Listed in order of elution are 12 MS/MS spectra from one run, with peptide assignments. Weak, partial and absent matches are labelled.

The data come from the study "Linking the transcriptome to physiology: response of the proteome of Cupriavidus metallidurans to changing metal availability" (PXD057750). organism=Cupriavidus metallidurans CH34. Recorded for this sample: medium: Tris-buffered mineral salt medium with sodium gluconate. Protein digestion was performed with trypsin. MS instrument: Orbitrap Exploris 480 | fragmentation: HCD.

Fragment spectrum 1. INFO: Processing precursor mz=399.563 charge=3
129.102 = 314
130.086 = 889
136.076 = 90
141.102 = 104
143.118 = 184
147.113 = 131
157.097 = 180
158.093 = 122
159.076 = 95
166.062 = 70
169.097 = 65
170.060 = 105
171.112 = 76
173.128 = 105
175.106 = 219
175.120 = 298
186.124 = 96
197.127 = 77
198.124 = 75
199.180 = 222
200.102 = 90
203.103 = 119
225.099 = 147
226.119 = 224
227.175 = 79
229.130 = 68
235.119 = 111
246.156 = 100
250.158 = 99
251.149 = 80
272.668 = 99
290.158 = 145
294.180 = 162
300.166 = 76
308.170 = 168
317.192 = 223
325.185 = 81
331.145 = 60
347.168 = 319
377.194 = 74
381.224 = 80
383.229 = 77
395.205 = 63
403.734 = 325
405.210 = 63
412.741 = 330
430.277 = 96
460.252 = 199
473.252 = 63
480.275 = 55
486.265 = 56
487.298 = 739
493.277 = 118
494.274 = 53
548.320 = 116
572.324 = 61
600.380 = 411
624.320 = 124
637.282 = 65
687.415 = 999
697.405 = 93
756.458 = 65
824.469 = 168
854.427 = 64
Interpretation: TTGLHSIGLAAR - very high
Modifications: none
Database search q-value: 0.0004
Specificity: one end was not made by the enzyme
Peak identities:
175.120	y1
246.156	y2
317.192	y3
430.277	y4
487.298	y5
600.380	y6
687.415	y7
824.469	y8
412.741	y8++
548.320	y11++
203.103	b2
158.093	y1-NH3
229.130	y2-NH3
300.166	y3-NH3
403.734	y8-H2O++
175.106	a2
143.118	int(GL-CO)
159.076	int(TG)
171.112	int(GL)
225.099	int(HS)
251.149	int(LH)
308.170	int(GLH)
395.205	int(GLHS)

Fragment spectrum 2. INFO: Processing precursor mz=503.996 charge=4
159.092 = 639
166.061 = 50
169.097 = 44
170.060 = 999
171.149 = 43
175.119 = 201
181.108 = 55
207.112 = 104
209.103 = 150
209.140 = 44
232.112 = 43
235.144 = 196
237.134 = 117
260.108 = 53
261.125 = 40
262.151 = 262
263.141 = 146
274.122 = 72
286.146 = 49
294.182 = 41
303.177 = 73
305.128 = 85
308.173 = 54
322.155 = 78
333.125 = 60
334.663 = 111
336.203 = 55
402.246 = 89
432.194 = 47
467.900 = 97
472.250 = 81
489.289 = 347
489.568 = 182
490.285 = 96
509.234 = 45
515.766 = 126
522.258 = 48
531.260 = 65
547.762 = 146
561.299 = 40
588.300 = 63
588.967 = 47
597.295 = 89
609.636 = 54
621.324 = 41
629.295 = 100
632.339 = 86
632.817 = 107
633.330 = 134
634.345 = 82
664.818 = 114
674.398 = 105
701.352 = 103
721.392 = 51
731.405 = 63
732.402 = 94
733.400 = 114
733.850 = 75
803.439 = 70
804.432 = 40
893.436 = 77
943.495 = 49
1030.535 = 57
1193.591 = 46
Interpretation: WYVVHAYSGM(+15.99)EK(+57.02)SVQR - moderate
Peak identities:
175.119	y1
303.177	y2
402.246	y3
674.398	y5
803.439	y6
547.762	y9++
629.295	y10++
664.818	y11++
522.258	y13+++
609.636	y15+++
286.146	y2-NH3
472.250	y4-NH3
943.495	y8-CH4SO
1030.535	y9-CH4SO
515.766	y9-CH4SO++
1193.591	y10-CH4SO
632.817	y11-CH4SO++
322.155	a2
308.173	int(VHA)
336.203	int(VVH)
159.092	imm W

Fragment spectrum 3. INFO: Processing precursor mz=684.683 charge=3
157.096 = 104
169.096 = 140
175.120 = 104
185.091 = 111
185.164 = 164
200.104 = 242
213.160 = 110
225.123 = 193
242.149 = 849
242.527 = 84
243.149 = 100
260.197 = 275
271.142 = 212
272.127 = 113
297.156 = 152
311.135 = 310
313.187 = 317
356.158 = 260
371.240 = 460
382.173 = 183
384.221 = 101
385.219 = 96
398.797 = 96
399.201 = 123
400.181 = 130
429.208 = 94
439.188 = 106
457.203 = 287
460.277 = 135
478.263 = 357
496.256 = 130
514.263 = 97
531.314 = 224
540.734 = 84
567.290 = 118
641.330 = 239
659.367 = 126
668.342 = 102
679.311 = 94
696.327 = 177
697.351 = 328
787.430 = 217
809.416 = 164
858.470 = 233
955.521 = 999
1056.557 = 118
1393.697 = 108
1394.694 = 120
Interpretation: LQAAGAEPSGNTPAQQAAEIK - moderate
Peak identities:
260.197	y2
460.277	y4
531.314	y5
659.367	y6
787.430	y7
858.470	y8
955.521	y9
478.263	y9++
1056.557	y10
242.149	b2
313.187	b3
384.221	b4
641.330	b7
385.219	y7-H2O++
1394.694	y14-NH3
697.351	y14-H2O++
225.123	b2-NH3
157.096	int(PS-CO)
169.096	int(PA)
185.091	int(PS)
200.104	int(QA)
271.142	int(QAA)
297.156	int(PAQ)
356.158	int(PSGN)
399.201	int(AQQA)
400.181	int(QAAE)
457.203	int(PSGNT)
567.290	int(PAQQAA)

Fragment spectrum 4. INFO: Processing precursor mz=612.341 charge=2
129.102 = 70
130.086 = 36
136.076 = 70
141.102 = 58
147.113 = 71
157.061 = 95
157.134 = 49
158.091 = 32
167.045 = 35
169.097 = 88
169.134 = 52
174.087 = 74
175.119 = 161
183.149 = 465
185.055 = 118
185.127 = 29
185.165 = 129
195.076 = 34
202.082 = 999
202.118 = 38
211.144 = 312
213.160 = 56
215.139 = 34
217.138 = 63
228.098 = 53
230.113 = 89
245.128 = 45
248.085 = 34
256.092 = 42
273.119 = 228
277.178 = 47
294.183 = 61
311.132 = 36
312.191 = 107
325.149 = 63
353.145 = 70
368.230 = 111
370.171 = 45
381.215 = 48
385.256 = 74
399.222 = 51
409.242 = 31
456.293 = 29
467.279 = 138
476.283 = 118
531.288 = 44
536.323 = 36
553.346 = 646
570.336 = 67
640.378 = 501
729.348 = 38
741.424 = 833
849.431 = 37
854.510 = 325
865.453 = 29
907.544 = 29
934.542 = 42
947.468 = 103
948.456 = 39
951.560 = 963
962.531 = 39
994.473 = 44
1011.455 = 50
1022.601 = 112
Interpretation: SNAPLTSPAPLR - very high
Modifications: none
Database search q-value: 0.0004
Specificity: one end was not made by the enzyme
Peak identities:
175.119	y1
385.256	y3
456.293	y4
553.346	y5
640.378	y6
741.424	y7
854.510	y8
951.560	y9
476.283	y9++
1022.601	y10
202.082	b2
273.119	b3
370.171	b4
158.091	y1-NH3
368.230	y3-NH3
536.323	y5-NH3
934.542	y9-NH3
467.279	y9-H2O++
185.055	b2-NH3
256.092	b3-NH3
353.145	b4-NH3
174.087	a2
141.102	int(AP-CO)
169.097	int(AP)
183.149	int(PL-CO)
211.144	int(PL)
215.139	int(LT)
294.183	int(PLT-H2O)
312.191	int(PLT)
399.222	int(PLTS)

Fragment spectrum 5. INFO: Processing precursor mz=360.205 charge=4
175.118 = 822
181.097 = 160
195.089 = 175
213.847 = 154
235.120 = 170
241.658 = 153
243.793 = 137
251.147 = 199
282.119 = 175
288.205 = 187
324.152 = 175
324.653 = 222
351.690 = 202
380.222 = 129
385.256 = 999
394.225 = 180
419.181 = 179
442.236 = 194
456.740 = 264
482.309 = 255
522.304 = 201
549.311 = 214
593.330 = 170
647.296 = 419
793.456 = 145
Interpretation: ISGHHLDIT(-18.01)PPLR - low; or ISGHHLD(-18.01)ITPPLR - very low
Peak identities under the best match:
175.118	y1
288.205	y2
385.256	y3
482.309	y4
241.658	y4++
793.456	y7
522.304	y9++
394.225	y10+++
181.097	int(T(-18.01)P)
195.089	int(GH)
282.119	int(SGH)
419.181	int(SGHH)

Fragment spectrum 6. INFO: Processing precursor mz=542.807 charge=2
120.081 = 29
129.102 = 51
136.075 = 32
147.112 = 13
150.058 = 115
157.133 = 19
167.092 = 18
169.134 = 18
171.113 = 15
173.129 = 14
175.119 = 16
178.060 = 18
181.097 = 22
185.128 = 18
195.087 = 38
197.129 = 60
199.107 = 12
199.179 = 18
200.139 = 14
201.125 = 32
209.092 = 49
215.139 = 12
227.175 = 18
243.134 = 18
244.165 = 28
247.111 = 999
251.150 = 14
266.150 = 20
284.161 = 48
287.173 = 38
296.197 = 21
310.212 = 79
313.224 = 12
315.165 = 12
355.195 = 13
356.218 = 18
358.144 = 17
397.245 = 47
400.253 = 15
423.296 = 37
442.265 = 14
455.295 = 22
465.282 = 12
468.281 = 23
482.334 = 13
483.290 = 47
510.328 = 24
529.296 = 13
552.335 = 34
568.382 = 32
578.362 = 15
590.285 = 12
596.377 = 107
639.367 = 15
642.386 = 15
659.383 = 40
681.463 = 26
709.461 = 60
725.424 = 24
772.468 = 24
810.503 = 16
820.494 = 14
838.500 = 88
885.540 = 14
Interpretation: KASPVLLEPM - very high
Modifications: none
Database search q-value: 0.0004
Specificity: one end was not made by the enzyme
Peak identities:
150.058	y1
247.111	y2
200.139	b2
287.173	b3
483.290	b5
596.377	b6
709.461	b7
838.500	b8
468.281	b9++
358.144	y3-H2O
465.282	b5-H2O
578.362	b6-H2O
820.494	b8-H2O
455.295	a5
568.382	a6
681.463	a7
810.503	a8
169.134	int(PV-CO)
197.129	int(PV)
199.179	int(LL-CO)
215.139	int(LE-CO)
227.175	int(LL)
243.134	int(LE)
266.150	int(SPV-H2O)
284.161	int(SPV)
310.212	int(PVL)
355.195	int(ASPV)
356.218	int(LLE)
397.245	int(SPVL)
423.296	int(PVLL)
552.335	int(PVLLE)

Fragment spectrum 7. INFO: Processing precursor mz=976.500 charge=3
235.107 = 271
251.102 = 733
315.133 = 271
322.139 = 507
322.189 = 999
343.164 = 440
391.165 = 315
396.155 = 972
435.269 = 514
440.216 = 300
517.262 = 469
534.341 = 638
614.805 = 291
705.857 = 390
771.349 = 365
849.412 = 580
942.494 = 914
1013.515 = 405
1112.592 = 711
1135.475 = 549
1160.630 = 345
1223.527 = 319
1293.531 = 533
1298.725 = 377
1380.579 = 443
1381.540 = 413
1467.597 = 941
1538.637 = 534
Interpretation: LAHIVPN(+0.98)HETDVTAESVVAPNEVEQVK via the M+1 peak - high
Modifications: deamidation on N7
Peak identities:
942.494	y8
1013.515	y9
1112.592	y10
322.189	b3
435.269	b4
534.341	b5
614.805	b11++
705.857	b13-H2O++
849.412	b16-H2O++
343.164	int(NEV)
440.216	int(PNEV)

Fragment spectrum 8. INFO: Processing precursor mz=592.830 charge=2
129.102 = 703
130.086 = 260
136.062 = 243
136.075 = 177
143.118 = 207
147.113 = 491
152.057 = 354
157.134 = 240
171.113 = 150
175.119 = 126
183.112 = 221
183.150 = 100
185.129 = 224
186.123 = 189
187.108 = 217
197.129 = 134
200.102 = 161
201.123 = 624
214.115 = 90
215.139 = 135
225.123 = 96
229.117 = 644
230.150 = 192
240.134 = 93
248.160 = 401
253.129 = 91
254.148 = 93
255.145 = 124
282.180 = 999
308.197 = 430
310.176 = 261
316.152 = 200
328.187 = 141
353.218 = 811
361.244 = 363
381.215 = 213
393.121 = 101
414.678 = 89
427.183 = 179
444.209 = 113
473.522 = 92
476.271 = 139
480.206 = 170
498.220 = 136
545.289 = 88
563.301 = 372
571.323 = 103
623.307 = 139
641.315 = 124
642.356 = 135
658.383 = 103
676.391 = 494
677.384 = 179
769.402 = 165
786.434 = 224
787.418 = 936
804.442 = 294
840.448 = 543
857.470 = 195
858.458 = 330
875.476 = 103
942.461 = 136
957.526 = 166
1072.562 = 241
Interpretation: unidentified

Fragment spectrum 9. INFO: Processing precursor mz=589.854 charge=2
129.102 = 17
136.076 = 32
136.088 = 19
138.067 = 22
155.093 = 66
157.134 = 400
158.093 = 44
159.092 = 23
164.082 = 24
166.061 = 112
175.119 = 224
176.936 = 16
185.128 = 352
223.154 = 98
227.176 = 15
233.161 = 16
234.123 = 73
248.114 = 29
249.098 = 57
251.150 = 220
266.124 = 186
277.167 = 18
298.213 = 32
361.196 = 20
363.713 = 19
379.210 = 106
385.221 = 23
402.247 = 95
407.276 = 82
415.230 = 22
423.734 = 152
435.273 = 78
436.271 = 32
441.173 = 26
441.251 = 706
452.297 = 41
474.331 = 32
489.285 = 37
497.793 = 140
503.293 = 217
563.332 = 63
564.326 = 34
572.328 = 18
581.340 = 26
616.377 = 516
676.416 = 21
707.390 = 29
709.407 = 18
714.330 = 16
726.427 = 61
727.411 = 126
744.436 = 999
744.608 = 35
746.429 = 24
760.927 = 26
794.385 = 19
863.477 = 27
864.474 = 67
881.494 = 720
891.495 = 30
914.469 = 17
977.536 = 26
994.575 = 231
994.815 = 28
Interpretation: AIIHQLTGGIR - very high
Modifications: none
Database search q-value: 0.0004
Specificity: one end was not made by the enzyme
Peak identities:
175.119	y1
402.247	y4
503.293	y5
616.377	y6
744.436	y7
881.494	y8
441.251	y8++
994.575	y9
497.793	y9++
185.128	b2
298.213	b3
435.273	b4
563.332	b5
676.416	b6
158.093	y1-NH3
385.221	y4-NH3
726.427	y7-H2O
727.411	y7-NH3
363.713	y7-H2O++
863.477	y8-H2O
864.474	y8-NH3
489.285	y9-NH3++
157.134	a2
407.276	a4
581.340	prec-NH3++
223.154	int(IH-CO)
227.176	int(II)
251.150	int(IH)
266.124	int(HQ)
379.210	int(IHQ)

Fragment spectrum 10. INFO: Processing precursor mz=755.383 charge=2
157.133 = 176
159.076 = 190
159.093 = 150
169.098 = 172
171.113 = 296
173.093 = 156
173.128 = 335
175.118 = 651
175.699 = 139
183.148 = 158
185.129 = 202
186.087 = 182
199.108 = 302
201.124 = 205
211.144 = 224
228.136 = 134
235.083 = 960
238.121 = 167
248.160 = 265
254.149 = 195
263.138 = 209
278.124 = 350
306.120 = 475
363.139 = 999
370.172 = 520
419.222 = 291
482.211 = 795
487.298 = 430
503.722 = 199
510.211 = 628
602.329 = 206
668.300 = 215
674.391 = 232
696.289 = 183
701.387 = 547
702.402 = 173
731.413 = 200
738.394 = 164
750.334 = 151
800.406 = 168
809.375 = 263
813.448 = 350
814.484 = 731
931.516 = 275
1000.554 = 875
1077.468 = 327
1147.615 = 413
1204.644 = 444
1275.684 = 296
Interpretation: HN(-17.03)AGFWLVDQLAR - moderate
Peak identities:
175.118	y1
487.298	y4
602.329	y5
701.387	y6
814.484	y7
1000.554	y8
1147.615	y9
1204.644	y10
1275.684	y11
235.083	b2
306.120	b3
363.139	b4
510.211	b5
696.289	b6
809.375	b7
503.722	b9-NH3++
278.124	a3
482.211	a5
157.133	int(LA-CO)
185.129	int(LA)
159.093	imm W

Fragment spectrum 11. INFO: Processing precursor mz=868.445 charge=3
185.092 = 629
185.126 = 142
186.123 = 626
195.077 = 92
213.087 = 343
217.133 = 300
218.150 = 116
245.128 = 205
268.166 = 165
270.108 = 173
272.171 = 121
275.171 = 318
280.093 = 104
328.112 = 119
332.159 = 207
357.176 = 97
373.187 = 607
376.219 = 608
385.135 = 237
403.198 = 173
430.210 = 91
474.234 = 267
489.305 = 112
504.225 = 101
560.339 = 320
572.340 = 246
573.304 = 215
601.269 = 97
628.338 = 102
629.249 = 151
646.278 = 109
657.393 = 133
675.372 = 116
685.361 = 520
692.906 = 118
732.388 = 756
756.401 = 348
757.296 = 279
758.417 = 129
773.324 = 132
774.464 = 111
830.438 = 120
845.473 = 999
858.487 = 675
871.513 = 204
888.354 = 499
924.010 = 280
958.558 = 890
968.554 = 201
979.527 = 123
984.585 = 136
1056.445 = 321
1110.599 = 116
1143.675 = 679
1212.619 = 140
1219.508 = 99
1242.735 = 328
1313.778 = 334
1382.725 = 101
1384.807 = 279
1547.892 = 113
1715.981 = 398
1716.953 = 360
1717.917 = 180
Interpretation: DPNGPFQMPAYAAVK(+58.01)IIGDAITGAK - moderate
Peak identities:
218.150	y2
275.171	y3
376.219	y4
489.305	y5
560.339	y6
675.372	y7
732.388	y8
845.473	y9
958.558	y10
1716.953	y17
1110.599	y21++
213.087	b2
979.527	y19-H2O++
195.077	b2-H2O
185.092	a2
332.159	int(PAY)
357.176	int(IGDA)
373.187	int(PFQ)
403.198	int(PAYA)
430.210	int(GPFQ)
474.234	int(PAYAA)
504.225	int(PFQM)
573.304	int(PAYAAV)

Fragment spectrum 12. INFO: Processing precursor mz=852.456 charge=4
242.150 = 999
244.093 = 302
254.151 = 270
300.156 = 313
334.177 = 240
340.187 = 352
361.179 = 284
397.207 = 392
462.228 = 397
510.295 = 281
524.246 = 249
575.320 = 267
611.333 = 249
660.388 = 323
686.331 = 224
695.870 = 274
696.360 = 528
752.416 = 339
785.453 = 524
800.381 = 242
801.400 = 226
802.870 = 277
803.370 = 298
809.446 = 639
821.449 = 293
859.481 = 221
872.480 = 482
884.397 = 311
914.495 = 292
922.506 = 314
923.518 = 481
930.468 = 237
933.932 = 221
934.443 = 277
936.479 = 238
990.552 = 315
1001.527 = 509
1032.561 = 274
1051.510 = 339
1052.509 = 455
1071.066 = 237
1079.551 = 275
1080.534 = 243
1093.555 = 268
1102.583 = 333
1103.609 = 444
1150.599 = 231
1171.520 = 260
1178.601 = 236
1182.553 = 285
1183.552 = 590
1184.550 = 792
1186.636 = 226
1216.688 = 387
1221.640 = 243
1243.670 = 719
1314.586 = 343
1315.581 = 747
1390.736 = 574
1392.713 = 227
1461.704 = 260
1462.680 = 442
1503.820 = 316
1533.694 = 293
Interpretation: GYLPIEGIAAYDQAVQTLLFGK(+57.02)ESPLITEGR - low
Peak identities:
361.179	y3
462.228	y4
575.320	y5
785.453	y7
872.480	y8
1001.527	y9
1186.636	y10
1243.670	y11
1390.736	y12
695.870	y12++
1503.820	y13
752.416	y13++
859.481	y15++
923.518	y16++
334.177	b3
914.495	b9
242.150	int(GIA)
300.156	int(IEG)
340.187	int(PIE)
397.207	int(PIEG)
510.295	int(PIEGI)